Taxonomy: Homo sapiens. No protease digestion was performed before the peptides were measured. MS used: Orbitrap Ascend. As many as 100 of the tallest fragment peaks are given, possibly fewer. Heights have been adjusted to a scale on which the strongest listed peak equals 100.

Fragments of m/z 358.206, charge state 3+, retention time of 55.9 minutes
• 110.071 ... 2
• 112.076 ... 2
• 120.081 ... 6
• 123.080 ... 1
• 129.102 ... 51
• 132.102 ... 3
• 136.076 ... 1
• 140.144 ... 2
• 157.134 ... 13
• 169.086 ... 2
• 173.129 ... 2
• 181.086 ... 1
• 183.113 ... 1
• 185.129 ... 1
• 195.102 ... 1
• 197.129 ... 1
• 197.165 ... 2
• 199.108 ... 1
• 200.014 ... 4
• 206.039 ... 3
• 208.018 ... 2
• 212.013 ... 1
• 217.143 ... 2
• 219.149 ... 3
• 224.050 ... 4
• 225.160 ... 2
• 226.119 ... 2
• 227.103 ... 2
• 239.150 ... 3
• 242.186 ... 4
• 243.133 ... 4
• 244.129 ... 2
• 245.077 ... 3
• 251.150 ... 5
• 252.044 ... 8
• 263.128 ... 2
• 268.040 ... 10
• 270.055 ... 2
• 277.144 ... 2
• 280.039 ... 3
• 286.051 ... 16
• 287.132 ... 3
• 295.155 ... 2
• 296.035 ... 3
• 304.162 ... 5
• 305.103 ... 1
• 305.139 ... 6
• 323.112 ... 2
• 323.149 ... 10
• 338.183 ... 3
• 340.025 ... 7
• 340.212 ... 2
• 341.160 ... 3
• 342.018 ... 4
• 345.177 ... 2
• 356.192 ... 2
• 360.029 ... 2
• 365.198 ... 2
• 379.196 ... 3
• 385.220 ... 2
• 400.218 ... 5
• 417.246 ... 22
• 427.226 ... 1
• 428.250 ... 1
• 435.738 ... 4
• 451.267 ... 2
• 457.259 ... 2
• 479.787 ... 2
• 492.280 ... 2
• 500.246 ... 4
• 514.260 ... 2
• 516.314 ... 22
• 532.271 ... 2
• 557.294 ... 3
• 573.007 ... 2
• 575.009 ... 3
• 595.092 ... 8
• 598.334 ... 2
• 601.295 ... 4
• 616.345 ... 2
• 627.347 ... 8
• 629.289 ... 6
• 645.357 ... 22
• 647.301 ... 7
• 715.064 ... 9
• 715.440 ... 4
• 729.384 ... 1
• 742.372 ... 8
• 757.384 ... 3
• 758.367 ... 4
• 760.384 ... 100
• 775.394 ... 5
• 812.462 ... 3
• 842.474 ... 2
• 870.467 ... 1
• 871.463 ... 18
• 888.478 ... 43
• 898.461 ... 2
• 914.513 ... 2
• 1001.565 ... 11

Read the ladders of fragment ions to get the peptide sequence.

Precursor m/z = 358.206, charge = 3+, neutral mass = 1071.596 Da.

Start at 19.018 (water plus a proton) and follow the y series from the C-terminus:
y1 132.102: +113.084 = L/I
y3 417.246: +285.144 = a gap, perhaps E + R, or V + W
y4 516.314: +99.068 = V
y5 645.357: +129.043 = E
y6 760.384: +115.027 = D
y7 888.478: +128.094 = K
y8 1001.565: +113.087 = L/I
Final y -> MH+: 71.04 = A

b series, N-terminal residue first, counted from a proton (1.007):
b2 185.129: +184.122 = a gap, perhaps A + L/I
b4 428.250: +243.121 = a gap, perhaps D + K, or R + S
b5 557.294: +129.044 = E
b7 812.462: +255.168 = a gap, perhaps R + V
From the last b ion to the whole peptide (MH+, less water): 242.13 = a gap, perhaps E + L/I, or K + N

b 812.462 plus y 417.246 differs from the neutral mass plus two protons by 156.10 = R
b 812.462 plus y 132.102 differs from the neutral mass plus two protons by 129.05 = E

The matched peptide is ALKDEVREL, calculated mass 1071.592 Da. Telling L from I takes more than these masses.

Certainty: 0.99
Peaks accounted for: y1 = 132.102; y3 = 417.246; y4 = 516.314; y5 = 645.357; y6 = 760.384; y7 = 888.478; y8 = 1001.565; b2 = 185.129; b4 = 428.250; b5 = 557.294; b7 = 812.462; y2-H2O = 243.133; y3-NH3 = 400.218; y5-H2O = 627.347; y6-H2O = 742.372; y7-H2O = 870.467; y7-H2O++ = 435.738; y8-H2O++ = 492.280; a2 = 157.134; int LK = 242.186; int KD = 244.129; int DE = 245.077; int EVR = 385.220; int DEVR = 500.246; int EVRE = 514.260